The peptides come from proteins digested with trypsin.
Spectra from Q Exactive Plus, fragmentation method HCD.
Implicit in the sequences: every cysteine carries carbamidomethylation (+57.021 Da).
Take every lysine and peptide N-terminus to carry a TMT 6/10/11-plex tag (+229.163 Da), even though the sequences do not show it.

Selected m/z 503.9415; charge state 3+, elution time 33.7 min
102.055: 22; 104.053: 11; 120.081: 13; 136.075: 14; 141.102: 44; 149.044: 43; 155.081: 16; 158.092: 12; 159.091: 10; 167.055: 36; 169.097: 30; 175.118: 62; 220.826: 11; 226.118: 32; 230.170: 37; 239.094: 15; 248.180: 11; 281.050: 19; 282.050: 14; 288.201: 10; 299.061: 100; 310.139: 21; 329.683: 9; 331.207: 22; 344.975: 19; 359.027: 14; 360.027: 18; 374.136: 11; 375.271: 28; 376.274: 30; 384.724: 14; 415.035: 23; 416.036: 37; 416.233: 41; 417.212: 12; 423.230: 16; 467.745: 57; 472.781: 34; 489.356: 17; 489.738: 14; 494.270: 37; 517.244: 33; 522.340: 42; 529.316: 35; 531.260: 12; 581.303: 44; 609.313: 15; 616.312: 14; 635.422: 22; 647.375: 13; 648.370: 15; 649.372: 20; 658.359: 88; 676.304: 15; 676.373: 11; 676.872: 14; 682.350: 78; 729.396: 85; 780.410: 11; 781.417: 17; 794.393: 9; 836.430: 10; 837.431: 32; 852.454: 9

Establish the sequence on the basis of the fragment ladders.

From precursor m/z 503.9415 and charge 3+, the neutral mass comes to 1508.803 Da.

The y series goes from the C-terminus, and its starting value is water plus a proton (19.018):
y1 175.118: +156.100 = R
y ion 331.207: +156.089 = a gap consistent with R, or G + V
y ion 494.270: +163.063 = Y
y ion 581.303: +87.033 = S
y ion 682.350: +101.047 = T
y ion 781.417: +99.067 = V
y ion 852.454: +71.037 = A
Last y ion to MH+: 657.36 = a stretch that the mass alone does not identify

b ladder, starting at 1.007 for a proton, read from the N-terminus:
b ion 416.233: +415.226 = a gap consistent with W, or A + D, or E + G, after taking off the terminal +229.16
b ion 529.316: +113.083 = L/I
b ion 658.359: +129.043 = E
b ion 729.396: +71.037 = A

Sequence with mass gaps: {415.226}LEAVTSY{156.089}R. L is written for L/I.

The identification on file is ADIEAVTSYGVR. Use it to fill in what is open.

415.226 = [TMT6plex]-AD (calculated 415.227)
156.089 = GV (calculated 156.090)
Whole peptide: calculated 1508.804 Da, measured 1508.803.

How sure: 99%
Fragment matches: {"b4+": 658.359, "b5+": 729.396, "y6+": 682.350, "y1+": 175.118, "y5+": 581.303, "b2+": 416.233, "intact tag": 230.170, "y4+": 494.270, "b3+": 529.316, "imm E": 102.055, "y3+": 331.207, "y7+": 781.417, "imm Y": 136.075, "y1-NH3+": 158.092, "y8+": 852.454}
Further peaks fit a co-eluting peptide: DGDVTGQWFTR (3+, m/z 504.25): b3+ 517.244, y4+ 609.313, b4+ 616.312, y6+ 794.393